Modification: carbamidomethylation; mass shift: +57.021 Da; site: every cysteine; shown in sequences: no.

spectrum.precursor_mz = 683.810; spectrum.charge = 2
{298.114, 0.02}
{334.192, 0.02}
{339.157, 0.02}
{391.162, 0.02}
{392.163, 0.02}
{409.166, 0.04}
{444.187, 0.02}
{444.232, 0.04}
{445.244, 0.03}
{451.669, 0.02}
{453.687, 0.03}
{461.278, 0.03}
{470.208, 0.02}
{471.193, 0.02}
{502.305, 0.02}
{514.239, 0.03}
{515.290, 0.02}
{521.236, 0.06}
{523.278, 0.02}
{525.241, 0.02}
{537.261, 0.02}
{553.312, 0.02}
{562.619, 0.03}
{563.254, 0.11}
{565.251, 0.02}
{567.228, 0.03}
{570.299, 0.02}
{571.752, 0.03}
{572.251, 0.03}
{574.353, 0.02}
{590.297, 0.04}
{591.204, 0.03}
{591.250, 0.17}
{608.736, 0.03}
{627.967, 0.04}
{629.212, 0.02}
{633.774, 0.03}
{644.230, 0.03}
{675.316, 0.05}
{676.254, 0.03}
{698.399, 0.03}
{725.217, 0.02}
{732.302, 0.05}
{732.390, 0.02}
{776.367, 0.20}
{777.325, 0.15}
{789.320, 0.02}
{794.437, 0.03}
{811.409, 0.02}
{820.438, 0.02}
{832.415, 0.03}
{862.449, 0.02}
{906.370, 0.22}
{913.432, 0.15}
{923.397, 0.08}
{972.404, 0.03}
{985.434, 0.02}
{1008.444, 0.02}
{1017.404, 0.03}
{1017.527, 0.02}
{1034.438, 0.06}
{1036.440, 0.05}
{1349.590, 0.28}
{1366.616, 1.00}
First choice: (pyro)-QLDNHWEQWK
Match probability: 99%
Alternatives: none
Modified residues: cyclisation to pyroglutamate on the N-terminus
Elemental formula: C63H83N17O18
Calculated mass: 1365.6102 Da
Share of listed intensity explained: 58%
Bond coverage: 7 of 9
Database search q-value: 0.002
Measured neutral mass: 1365.605 Da
Peak identities:
590.30 y4
776.37 y5 +W
913.43 y6 +H
514.24 y7 2+ +N
571.75 y8 2+ +D
591.25 b5
777.33 b6 +W
906.37 b7 +E
453.69 b7 2+
1034.44 b8 +Q
1017.40 b8-NH3
563.25 a5
1366.62 p
444.19 WEQ internal
567.23 NHWE internal
572.25 y8 2+ isotope

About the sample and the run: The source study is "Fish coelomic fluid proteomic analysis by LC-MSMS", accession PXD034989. The peptides result from digestion with trypsin. Mass spectrometer used: timsTOF Pro.